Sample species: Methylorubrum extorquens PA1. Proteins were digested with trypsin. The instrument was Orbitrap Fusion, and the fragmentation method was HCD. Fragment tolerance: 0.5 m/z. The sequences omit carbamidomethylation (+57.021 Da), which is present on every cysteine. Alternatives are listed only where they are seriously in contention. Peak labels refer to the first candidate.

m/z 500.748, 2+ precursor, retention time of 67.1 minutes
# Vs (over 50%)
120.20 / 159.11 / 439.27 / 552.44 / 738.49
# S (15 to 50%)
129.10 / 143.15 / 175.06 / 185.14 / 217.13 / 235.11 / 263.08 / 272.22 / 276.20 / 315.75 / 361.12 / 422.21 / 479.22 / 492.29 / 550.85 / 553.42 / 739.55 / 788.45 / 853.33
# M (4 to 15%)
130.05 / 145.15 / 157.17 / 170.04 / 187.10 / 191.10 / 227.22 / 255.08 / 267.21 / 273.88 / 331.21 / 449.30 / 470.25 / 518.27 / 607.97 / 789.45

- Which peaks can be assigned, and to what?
  175.06 -> y1+, 276.20 -> y2+, 439.27 -> y3+, 552.44 -> y4+, 738.49 -> y5+, 853.33 -> y6+, 263.08 -> b2+, 449.30 -> b3+, 157.17 -> y1-H2O+, 422.21 -> y3-NH3+, 235.11 -> a2+, 159.11 -> imm W, 553.42 -> y4+ isotope, 739.55 -> y5+ isotope

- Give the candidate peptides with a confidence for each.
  {"FDWLYTR": "high"}